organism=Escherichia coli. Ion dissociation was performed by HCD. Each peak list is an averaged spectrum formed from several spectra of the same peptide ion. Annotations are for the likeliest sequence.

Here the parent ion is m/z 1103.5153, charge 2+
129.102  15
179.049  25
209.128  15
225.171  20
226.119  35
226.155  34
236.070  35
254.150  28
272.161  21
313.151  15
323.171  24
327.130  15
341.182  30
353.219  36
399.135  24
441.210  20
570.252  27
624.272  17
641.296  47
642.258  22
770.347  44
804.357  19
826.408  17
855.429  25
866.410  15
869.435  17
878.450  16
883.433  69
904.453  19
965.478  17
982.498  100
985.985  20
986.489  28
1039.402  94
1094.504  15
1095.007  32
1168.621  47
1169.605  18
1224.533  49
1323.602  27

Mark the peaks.
179.05  y1
209.13  b2-17
226.12  internal PQ
226.16  b2
236.07  y2
313.15  internal PQS
323.17  b3-18
327.13  internal PDN
341.18  b3
399.14  y3
441.21  internal PQSQ
570.25  internal PQSQE
624.27  b5-17
641.30  internal PQSQEA
642.26  internal PDNWE
770.35  b6
855.43  a7
866.41  b7-17
883.43  b7
904.45  b16^2
965.48  b8-17
982.50  b8
985.99  b17^2
986.49  b17^2 iso1
1094.50  prec-18^2
1095.01  prec-17^2
1224.53  y11
1323.60  y12

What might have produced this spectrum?
1. KPDNWEIVGKPQSQEAYGC[+57.0215] - 99%

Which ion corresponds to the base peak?
For m/z 982.498, the assignment is b8: the first 8 residues (KPDNWEIV), charge 1+.

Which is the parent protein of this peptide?
Glutamate/aspartate import solute-binding protein (gltI, P37902), residues 218 to 236.